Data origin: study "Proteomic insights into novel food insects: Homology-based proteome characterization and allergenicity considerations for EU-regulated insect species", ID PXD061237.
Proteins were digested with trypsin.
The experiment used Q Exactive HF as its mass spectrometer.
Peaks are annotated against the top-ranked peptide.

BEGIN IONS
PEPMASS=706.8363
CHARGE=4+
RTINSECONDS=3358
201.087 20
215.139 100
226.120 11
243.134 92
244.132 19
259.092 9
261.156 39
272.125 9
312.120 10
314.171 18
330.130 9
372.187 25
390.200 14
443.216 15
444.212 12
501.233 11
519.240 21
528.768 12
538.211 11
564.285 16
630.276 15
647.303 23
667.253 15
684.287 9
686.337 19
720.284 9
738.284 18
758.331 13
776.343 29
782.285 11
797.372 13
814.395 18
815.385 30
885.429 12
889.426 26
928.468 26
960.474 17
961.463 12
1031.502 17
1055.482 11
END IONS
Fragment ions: no assignments
Best match: none found